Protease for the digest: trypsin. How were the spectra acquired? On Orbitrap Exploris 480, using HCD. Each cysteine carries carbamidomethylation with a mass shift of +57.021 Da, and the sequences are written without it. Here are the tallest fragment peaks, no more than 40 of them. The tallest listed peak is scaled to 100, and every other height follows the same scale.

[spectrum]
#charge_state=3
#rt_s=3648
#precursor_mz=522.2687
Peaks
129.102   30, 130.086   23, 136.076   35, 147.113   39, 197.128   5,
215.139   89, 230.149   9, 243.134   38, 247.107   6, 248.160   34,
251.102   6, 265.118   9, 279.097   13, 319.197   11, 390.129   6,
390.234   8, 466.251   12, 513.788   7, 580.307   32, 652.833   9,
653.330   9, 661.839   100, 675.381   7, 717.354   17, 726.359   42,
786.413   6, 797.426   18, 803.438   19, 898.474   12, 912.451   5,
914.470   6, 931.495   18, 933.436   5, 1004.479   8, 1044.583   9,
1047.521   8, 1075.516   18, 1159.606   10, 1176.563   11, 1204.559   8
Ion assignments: y11++ (661.839), a2 (215.139), y12++ (726.359), y1 (147.113), b2 (243.134), immonium Y (136.076), y2 (248.160), y10++ (580.307), y1-H2O (129.102), y1-NH3 (130.086), y7 (803.438), y8 (931.495), y12-H2O++ (717.354), int. YD (279.097), y8++ (466.251), y3 (319.197), y10 (1159.606), y11-NH3++ (653.330), y2-H2O (230.149), y11-H2O++ (652.833), y9 (1044.583), y4 (390.234), y6 (675.381), y9-H2O++ (513.788), int. YD-CO (251.102), y8-NH3 (914.470), y7-NH3 (786.413)
Candidate: LEYDLQQREAATK (0.99)
Formula: C67H109N19O24; Calculated monoisotopic mass: 1563.7893 Da; Mass error: -3.2 ppm; Intensity explained: 84%; Cleavages seen: 11 of 12; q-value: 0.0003; Cleavage: one end was not made by the enzyme; Order not fixed by the main ion series: R8-E9